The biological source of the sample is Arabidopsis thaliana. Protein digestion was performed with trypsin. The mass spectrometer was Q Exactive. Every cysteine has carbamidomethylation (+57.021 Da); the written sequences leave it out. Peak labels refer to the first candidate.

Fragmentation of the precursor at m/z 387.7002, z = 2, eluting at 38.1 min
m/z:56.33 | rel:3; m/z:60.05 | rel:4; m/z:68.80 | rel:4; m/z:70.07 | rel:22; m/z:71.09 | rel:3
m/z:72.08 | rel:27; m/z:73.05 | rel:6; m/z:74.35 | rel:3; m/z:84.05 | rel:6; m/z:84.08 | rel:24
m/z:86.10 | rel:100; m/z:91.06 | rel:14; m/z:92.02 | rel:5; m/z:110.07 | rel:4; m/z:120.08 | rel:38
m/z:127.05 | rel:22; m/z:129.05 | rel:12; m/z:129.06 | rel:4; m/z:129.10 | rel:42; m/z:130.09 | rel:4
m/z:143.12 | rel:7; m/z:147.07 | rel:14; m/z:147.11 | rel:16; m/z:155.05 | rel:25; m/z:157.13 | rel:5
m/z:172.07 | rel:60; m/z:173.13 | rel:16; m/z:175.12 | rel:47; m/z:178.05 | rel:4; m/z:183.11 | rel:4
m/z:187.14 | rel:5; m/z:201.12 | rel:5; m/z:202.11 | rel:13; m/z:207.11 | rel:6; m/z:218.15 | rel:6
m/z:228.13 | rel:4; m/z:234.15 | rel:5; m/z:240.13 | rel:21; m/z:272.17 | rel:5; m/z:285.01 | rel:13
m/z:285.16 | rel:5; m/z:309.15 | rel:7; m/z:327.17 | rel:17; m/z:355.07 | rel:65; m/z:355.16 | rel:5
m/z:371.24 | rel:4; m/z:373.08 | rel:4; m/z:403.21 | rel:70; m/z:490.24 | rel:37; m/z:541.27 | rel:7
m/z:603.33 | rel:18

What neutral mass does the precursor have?
773.386 Da, obtained as 2 × (m/z − 1.00728).

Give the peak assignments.
y1 +R at 175.12, y3 +PM at 403.21, y4 +S at 490.24, y5 +L at 603.33, b2 +GN at 172.07, b3 +L at 285.16, b2-17 at 155.05, b4-17 at 355.16, internal-LS-28 at 173.13, internal-LS-18 at 183.11, internal-LS at 201.12, internal-NL at 228.13, S immonium at 60.05, P immonium at 70.07, L/I immonium at 86.10

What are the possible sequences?
GNLSPMR (0.85)